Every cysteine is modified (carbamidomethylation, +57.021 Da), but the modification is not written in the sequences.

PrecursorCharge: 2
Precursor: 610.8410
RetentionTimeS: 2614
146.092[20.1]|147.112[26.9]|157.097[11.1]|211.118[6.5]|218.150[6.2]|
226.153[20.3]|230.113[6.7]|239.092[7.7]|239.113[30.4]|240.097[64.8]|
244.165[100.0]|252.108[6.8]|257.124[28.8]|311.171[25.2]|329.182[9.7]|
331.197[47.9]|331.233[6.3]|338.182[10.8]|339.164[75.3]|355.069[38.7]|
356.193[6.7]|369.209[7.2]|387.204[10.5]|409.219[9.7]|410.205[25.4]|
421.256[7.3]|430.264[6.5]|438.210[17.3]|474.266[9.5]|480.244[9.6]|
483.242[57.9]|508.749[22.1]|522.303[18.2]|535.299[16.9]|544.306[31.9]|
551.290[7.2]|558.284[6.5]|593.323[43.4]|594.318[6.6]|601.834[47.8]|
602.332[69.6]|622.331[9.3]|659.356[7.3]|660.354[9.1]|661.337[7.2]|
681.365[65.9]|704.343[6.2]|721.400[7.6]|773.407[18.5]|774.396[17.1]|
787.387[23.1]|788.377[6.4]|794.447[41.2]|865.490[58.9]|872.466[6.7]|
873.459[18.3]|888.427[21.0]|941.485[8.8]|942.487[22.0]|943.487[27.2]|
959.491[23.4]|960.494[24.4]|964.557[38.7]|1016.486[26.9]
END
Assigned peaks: y1+ +K 147.112, y2+ +P 244.165, y3+ +S 331.197, y4+ +V 430.264, y5+ +N 544.306, y6+ +H 681.365, y7+ +L 794.447, y8+ +A 865.490, y9+ +V 964.557, b2+ +QQ 257.124, b3+ +V 356.193, y2-H2O+ 226.153, y9-NH3++ 474.266, b2-H2O+ 239.113, b2-NH3+ 240.097, b3-H2O+ 338.182, b3-NH3+ 339.164, b4-H2O+ 409.219, b4-NH3+ 410.205, b5-H2O+ 522.303, b6-H2O+ 659.356, b6-NH3+ 660.354, b7-H2O+ 773.407, b7-NH3+ 774.396, b7-H2O++ 387.204, b8-H2O+ 872.466, b8-NH3+ 873.459, b9-H2O+ 959.491, b9-NH3+ 960.494, parent-H2O++ 601.834, parent-NH3++ 602.332, HN internal 252.108, VALH internal 421.256, HNVS internal 438.210
Proposed sequence: QQVALHNVSPK (tentative) / QQVAIHNVSPK (tentative)
I/L variants: identical fragment masses.
Observed mass: 1219.667 Da

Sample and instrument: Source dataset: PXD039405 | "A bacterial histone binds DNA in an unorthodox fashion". Sample conditions: organism: Bdellovibrio bacteriovorus; material: cells; extract: whole cell extract; method: Q Exactive, HCD, 120 min gradient. The protein sample was treated with trypsin for digestion. Precursor fragmentation: HCD.